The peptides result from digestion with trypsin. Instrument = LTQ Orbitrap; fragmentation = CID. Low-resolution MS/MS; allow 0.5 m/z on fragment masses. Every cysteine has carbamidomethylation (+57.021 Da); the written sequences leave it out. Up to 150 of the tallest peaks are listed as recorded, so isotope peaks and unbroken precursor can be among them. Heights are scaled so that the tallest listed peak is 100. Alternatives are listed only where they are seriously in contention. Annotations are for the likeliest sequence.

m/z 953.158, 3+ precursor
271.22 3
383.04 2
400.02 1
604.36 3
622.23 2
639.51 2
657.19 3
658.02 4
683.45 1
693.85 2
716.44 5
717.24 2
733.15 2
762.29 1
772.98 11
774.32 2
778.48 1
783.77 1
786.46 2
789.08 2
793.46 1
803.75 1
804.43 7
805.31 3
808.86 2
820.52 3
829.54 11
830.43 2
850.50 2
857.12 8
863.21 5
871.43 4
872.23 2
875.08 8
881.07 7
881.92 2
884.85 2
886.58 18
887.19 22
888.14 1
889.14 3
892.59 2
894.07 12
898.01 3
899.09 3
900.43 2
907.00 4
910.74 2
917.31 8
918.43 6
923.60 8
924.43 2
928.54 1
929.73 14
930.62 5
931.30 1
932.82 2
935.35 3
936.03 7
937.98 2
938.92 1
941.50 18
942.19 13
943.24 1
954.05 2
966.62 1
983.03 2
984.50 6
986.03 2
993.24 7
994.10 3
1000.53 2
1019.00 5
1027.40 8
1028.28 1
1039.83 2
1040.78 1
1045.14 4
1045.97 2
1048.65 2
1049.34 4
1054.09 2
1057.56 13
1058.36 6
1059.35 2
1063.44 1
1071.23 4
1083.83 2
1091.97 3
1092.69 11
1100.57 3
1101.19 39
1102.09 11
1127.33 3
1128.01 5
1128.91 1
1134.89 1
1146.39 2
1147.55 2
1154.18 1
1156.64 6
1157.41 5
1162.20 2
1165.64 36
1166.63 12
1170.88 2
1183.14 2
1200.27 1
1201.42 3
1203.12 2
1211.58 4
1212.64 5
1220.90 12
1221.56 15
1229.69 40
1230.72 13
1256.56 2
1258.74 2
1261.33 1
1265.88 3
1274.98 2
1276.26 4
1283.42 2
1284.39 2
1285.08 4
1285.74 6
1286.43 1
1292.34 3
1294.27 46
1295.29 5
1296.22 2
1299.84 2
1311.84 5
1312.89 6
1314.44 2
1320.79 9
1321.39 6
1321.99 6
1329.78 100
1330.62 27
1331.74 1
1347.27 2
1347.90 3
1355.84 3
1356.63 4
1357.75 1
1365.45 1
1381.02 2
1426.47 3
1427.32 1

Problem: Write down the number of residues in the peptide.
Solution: It contains 25 residues.

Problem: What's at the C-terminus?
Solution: Lysine, written K.

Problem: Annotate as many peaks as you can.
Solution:
604.36	y_5
804.43	y_7
917.31	y_8
772.98	y_13^2+
829.54	y_14^2+
894.07	y_15^2+
1057.56	y_18^2+
1101.19	y_19^2+
1165.64	y_20^2+
1229.69	y_21^2+
1294.27	y_22^2+
1329.78	y_23^2+
887.19	y_23^3+
271.22	b_3
907.00	b_16^2+
786.46	y_7-18
1220.90	y_21-18^2+
1320.79	y_23-18^2+
929.73	y_16^2+ or y_24^3+
1027.40	b_18^2+ or y_9-18
805.31	y_7 M+1
918.43	y_8 M+1

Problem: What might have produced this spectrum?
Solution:
#1 AQAEQESQQAEILRETQIAESNKQK (prob. 0.99)

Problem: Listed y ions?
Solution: y5, y7, y8, y13, y14, y15, y18, y19, y20, y21, y22 and y23.

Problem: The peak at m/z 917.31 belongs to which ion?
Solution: m/z 917.31 is due to y_8, that is, the last 8 residues (IAESNKQK), charge 1+.

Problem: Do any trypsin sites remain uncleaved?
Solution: 2, namely after R14 and K23.